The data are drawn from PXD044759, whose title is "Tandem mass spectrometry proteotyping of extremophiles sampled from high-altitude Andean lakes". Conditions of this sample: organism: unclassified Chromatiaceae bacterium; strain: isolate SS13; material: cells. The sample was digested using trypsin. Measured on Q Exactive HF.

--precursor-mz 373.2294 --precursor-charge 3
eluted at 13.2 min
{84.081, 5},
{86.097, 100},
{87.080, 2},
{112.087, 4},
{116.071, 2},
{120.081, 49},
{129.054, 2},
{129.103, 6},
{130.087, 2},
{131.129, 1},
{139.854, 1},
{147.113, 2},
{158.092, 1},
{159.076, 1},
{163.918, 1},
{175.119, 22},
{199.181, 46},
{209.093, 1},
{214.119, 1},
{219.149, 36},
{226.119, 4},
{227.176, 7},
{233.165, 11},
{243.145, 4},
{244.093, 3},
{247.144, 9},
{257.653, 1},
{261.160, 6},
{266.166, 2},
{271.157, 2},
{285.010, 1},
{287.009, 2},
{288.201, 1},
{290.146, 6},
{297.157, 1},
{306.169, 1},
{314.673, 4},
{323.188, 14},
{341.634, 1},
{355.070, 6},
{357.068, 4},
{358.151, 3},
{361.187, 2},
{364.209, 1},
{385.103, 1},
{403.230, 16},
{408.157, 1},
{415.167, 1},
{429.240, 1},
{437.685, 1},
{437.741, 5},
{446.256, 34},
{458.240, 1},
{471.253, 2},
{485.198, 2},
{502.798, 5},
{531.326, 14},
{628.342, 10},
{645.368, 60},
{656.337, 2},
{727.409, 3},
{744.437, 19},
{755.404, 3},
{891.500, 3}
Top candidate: LIFVNKLDR - moderate, 65% / IIFVNKLDR - very low, 30%
Leucine and isoleucine cannot be told apart here.
Explained peaks (first sequence):
mz,ion
86.097,immonium L/I
645.368,y_5
120.081,immonium F
199.181,a_2
219.149,int(FV-CO)
446.256,y_7^2
175.119,y_1
744.437,y_6
403.230,y_3
323.188,y_5^2
531.326,y_4
233.165,int(IF-CO)
628.342,y_5-NH3
247.144,int(FV)
227.176,b_2
290.146,y_2
261.160,int(IF)
502.798,y_8^2
437.741,y_7-NH3^2
84.081,immonium K-NH3
243.145,int(NK)
314.673,y_5-NH3^2
112.087,immonium R-NH3
727.409,y_6-NH3
891.500,y_7
361.187,int(FVN)
266.166,y_4^2
471.253,int(NKLD)
214.119,int(VN)
364.209,y_6-NH3^2
257.653,y_4-NH3^2
158.092,y_1-NH3